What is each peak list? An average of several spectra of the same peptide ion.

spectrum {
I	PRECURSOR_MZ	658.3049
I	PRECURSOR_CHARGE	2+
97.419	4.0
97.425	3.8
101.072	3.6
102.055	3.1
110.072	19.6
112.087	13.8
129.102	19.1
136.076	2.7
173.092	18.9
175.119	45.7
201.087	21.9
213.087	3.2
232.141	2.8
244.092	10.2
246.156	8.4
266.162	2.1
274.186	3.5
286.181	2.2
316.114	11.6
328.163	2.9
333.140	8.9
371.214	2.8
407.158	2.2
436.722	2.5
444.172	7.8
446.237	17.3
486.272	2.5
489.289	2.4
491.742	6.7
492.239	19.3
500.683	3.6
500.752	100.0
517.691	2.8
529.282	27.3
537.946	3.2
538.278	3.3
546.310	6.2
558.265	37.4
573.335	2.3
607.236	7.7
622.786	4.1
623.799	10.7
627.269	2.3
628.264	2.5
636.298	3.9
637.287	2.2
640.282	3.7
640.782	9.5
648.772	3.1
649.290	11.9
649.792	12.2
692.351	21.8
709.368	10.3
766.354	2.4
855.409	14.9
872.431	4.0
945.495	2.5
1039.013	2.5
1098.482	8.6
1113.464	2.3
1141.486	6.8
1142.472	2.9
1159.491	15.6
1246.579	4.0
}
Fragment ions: 175.119 -> y1 | 489.289 -> y4 | 546.310 -> y5 | 709.368 -> y6 | 872.431 -> y7 | 436.722 -> y7++ | 500.752 -> y8++ | 558.265 -> y9++ | 622.786 -> y10++ | 201.087 -> b2 | 316.114 -> b3 | 444.172 -> b4 | 607.236 -> b5 | 1141.486 -> b10 | 371.214 -> y3-NH3 | 529.282 -> y5-NH3 | 692.351 -> y6-NH3 | 855.409 -> y7-NH3 | 491.742 -> y8-H2O++ | 492.239 -> y8-NH3++ | 173.092 -> a2 | 649.792 -> p-NH3++ | 244.092 -> internal N[+0.9840]Q | 407.158 -> internal N[+0.9840]QY | 101.072 -> immonium Q | 102.055 -> immonium E | 112.087 -> immonium R-NH3 | 136.076 -> immonium Y | 1142.472 -> b10 isotope
Hits:
1. AEN[+0.9840]QYYGTGRR (prob. 99%)
Molecular formula: C55H82N18O20
Calculated monoisotopic mass: 1314.5953 Da
Matched intensity: 68%
From protein: Small ribosomal subunit protein uS9 (rpsI, P0A7X3)
Location: 2-12

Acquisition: Biological source: Escherichia coli. MS/MS fragmentation: HCD.